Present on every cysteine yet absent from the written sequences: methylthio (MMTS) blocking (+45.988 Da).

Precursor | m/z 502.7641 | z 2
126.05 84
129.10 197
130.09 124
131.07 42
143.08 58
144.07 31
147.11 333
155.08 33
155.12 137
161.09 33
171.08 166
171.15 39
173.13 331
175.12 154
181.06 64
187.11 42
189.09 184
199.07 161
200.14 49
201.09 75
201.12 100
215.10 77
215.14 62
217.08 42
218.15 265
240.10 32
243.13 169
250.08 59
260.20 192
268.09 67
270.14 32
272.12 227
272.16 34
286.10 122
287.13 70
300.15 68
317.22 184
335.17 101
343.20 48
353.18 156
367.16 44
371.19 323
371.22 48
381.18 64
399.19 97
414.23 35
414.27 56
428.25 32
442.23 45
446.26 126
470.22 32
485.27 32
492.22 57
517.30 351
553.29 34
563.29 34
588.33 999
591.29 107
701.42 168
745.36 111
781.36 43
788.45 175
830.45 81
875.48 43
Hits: {"ESSIAAEVAK": 0.99}
Modified residues: none
Error: -4.9 ppm
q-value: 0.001
Measured neutral mass: 1003.514 Da
Residues whose order the peaks leave open: none
Fragment ions: 129.10 -> y(1)-H2O; 130.09 -> y(1)-NH3; 143.08 -> internal-AA; 147.11 -> y(1); 189.09 -> a(2); 199.07 -> b(2)-H2O; 200.14 -> y(2)-H2O; 201.09 -> internal-AE; 201.12 -> y(2)-NH3; 217.08 -> b(2); 218.15 -> y(2); 272.12 -> internal-AAE; 272.16 -> internal-SIA; 286.10 -> b(3)-H2O; 300.15 -> internal-AEV; 317.22 -> y(3); 343.20 -> internal-SIAA; 371.19 -> internal-AAEV; 399.19 -> b(4)-H2O; 428.25 -> y(4)-H2O; 446.26 -> y(4); 470.22 -> b(5)-H2O; 517.30 -> y(5); 588.33 -> y(6); 701.42 -> y(7); 788.45 -> y(8); 875.48 -> y(9)

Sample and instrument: Species of origin: Marchantia polymorpha. Peptides were produced with trypsin as the protease. Instrument: Orbitrap Exploris 480; fragmentation: HCD.